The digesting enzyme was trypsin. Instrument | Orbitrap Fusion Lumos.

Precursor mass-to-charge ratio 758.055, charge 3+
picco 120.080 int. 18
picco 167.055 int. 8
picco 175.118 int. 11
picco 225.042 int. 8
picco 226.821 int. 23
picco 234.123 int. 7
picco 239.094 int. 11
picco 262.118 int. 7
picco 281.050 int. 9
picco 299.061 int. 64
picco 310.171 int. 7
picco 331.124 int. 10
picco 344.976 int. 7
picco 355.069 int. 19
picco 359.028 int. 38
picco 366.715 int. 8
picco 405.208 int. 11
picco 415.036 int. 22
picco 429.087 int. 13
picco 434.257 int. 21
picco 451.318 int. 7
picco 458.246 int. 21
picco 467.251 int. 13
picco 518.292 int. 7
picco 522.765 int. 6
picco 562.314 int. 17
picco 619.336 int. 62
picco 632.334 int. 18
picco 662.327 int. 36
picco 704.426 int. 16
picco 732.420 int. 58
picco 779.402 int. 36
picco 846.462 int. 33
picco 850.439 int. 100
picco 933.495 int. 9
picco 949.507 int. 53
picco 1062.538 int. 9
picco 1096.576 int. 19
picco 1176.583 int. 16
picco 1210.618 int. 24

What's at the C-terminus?
Arginine (R).

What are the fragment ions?
y1 175.118 | y3 405.208 | y4 518.292 | y5 632.334 | y6 779.402 | y7 850.439 | y8 949.507 | y9 1096.576 | y10 1210.618 | b1 434.257 | b2 562.314 | b3 619.336 | b4 732.420 | b5 846.462 | b6 933.495 | b7 1062.538 | b8 1176.583 | a4 704.426 | int. NF-CO 234.123 | int. NF 262.118 | int. NSE 331.124 | F immonium 120.080

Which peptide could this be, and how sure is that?
(tmtpro)-EQGLNSENFVAFNLTER
Estimated probability: 99%